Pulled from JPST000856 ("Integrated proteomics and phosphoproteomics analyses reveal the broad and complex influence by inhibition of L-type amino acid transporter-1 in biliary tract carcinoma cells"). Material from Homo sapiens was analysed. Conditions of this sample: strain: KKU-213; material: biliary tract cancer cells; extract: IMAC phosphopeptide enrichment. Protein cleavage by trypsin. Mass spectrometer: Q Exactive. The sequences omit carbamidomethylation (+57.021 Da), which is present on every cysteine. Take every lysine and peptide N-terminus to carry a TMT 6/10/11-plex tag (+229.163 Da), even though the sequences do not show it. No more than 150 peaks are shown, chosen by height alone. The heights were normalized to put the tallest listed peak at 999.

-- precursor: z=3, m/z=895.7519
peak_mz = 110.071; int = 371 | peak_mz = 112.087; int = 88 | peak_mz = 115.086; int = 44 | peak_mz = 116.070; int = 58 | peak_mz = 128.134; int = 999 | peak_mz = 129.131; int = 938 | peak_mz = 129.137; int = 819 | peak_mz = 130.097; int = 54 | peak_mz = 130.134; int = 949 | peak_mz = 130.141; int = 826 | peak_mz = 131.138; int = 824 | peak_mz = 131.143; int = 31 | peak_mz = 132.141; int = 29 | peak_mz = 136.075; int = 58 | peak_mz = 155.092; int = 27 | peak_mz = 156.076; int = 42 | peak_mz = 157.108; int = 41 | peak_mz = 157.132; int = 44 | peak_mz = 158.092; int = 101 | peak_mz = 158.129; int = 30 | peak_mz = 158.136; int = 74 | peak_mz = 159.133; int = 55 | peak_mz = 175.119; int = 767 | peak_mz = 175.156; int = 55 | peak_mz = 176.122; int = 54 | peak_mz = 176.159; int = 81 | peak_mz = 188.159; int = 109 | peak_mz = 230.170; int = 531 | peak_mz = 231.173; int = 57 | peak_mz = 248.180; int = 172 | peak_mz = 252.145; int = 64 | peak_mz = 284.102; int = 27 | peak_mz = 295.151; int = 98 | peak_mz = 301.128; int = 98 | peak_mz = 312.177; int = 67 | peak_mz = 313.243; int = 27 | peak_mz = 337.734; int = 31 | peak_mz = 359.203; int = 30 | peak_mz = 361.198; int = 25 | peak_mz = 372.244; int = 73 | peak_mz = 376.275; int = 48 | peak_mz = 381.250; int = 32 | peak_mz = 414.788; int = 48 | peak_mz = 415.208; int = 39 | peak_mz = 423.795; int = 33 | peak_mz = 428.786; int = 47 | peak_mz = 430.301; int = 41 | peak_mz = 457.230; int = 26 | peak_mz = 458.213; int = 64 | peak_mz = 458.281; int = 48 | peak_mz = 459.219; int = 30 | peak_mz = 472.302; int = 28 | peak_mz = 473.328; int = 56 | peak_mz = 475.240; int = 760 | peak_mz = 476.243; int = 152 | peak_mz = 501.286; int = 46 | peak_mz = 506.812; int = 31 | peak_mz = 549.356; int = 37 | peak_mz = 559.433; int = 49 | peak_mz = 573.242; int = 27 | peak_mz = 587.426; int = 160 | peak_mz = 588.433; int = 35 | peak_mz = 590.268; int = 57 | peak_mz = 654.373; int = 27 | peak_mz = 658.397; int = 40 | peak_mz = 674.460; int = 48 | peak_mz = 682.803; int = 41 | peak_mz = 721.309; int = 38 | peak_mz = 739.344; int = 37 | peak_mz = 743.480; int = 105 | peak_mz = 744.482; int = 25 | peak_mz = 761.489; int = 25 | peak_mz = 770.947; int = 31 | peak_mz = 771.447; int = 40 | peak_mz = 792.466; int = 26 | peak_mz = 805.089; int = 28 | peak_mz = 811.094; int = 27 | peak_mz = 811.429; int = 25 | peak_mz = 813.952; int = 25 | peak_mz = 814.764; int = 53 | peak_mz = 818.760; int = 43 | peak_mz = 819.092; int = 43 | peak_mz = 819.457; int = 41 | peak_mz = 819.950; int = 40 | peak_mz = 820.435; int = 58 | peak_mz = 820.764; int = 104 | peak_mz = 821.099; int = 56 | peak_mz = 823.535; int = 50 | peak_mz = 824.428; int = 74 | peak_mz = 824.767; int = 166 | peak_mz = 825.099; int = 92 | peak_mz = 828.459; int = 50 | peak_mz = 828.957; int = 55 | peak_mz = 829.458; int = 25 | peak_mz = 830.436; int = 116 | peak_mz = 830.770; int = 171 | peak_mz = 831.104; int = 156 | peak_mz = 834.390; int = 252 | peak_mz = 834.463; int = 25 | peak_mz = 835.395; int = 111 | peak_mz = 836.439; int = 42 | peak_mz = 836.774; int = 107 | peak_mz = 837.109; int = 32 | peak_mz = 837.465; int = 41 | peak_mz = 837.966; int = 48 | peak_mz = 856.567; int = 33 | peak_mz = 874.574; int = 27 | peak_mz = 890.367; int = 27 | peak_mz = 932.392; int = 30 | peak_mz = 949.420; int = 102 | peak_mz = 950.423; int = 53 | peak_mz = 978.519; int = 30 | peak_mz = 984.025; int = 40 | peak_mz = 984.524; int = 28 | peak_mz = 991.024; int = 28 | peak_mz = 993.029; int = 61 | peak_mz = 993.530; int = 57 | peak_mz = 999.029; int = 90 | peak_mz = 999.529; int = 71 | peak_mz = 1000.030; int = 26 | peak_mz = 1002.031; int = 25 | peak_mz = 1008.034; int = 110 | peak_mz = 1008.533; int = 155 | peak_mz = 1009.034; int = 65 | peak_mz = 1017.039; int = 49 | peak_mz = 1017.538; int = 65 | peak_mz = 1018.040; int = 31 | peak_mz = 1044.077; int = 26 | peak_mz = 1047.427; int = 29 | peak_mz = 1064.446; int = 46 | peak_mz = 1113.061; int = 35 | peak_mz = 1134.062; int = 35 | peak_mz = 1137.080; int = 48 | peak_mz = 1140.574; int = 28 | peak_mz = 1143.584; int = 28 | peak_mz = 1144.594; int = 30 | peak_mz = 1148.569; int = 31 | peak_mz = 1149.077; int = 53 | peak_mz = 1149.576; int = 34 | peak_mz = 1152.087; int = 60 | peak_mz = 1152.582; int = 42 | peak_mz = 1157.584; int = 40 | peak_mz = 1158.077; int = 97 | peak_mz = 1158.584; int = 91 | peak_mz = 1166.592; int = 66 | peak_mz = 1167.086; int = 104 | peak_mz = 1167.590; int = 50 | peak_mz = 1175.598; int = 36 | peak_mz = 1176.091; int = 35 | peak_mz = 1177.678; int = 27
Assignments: 175.119: y1 +R | 312.177: y2 +H | 475.240: y3 +Y | 590.268: y4 +D | 721.309: y5 +M | 834.390: y6 +L | 949.420: y7 +D | 1064.446: y8 +D | 682.803: y11(2+) +SGR | 739.344: y12(2+) +I | 587.426: b1 +K | 674.460: b2 +S | 337.734: b2(2+) | 761.489: b3 +S | 381.250: b3(2+) | 874.574: b4 +I | 157.108: y1-H2O | 158.092: y1-NH3 | 295.151: y2-NH3 | 457.230: y3-H2O | 458.213: y3-NH3 | 573.242: y4-NH3 | 932.392: y7-NH3 | 1047.427: y8-NH3 | 743.480: b3-H2O | 372.244: b3-H2O(2+) | 856.567: b4-H2O | 428.786: b4-H2O(2+) | 472.302: b5-H3PO4(2+) | 559.433: a1 | 301.128: int. YH | 110.071: imm. H | 112.087: imm. R-NH3 | 136.075: imm. Y | 230.170: whole tag | 128.134: reporter ion | 129.131: reporter ion | 129.137: reporter ion | 130.134: reporter ion | 130.141: reporter ion | 131.138: reporter ion | 131.143: reporter ion | 132.141: reporter ion+i | 176.122: y1+i | 231.173: whole tag+i | 459.219: y3-NH3+i | 476.243: y3+i | 588.433: b1+i | 744.482: b3-H2O+i | 835.395: y6+i | 950.423: y7+i
Top hit: KSSIS(ph)S(ph)ISGRDDLMDYHR
How sure: 45%
Runners-up: KSS(ph)ISS(ph)ISGRDDLMDYHR, probability 40%; KSS(ph)IS(ph)SISGRDDLMDYHR, probability 10%
Protein: Pleckstrin homology-like domain family B member 2 (PHLDB2, Q86SQ0); Protein positions: 413-430; Protein's organism: Homo sapiens; Precursor neutral mass: 2684.234 Da